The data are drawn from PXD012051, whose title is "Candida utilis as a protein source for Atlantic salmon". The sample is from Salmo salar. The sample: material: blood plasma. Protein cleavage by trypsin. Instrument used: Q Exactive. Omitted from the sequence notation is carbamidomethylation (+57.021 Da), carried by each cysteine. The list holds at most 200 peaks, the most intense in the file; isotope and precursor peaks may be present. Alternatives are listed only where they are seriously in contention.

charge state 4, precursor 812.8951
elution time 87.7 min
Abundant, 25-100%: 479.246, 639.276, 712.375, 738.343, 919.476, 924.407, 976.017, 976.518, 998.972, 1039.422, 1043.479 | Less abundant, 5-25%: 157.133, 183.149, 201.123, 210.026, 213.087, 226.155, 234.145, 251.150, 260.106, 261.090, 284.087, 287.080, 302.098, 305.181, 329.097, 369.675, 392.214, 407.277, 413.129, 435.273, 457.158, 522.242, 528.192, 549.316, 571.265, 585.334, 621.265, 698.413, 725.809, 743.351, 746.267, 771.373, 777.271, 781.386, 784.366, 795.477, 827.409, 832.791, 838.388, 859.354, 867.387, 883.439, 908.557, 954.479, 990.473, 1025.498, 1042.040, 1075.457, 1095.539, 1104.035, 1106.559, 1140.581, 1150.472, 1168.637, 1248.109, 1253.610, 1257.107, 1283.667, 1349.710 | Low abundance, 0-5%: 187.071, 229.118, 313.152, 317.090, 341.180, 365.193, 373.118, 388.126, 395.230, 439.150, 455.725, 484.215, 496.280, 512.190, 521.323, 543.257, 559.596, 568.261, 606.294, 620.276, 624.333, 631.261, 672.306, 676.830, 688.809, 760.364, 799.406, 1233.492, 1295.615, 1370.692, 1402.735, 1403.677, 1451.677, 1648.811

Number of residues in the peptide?
Residues: 29.

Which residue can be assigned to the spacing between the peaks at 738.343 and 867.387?
The spacing of 129.044 matches glutamate (E), whose residue mass is 129.043.

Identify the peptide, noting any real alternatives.
AILHNYSEDPITVRVELMENGEVCSSASK 99%

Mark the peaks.
- y6+, 639.276
- b9+, 1043.479
- y7+, 738.343
- b17++ M+1, 976.518
- b17++, 976.017
- b16++, 919.476
- y5+, 479.246
- b6+, 712.375
- y9+, 924.407
- b5+, 549.316
- y8+, 867.387
- b4+, 435.273
- y4+, 392.214
- y2+, 234.145
- y3+, 305.181
- int. LH, 251.150
- y7++, 369.675
- a4+, 407.277
- b11+, 1253.610
- a2+, 157.133
- y11-NH3+, 1150.472
- b9++, 522.242
- int. TV, 201.123
- int. ME, 261.090
- y6-H2O+, 621.265
- int. VC, 260.106
- int. DP, 213.087
- int. VE, 229.118
- b7+, 799.406
- int. LHN, 365.193
- int. GE, 187.071
- b8-H2O++, 455.725
- a5+, 521.323

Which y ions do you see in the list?
y2, y3, y4, y5, y6, y7, y8 and y9.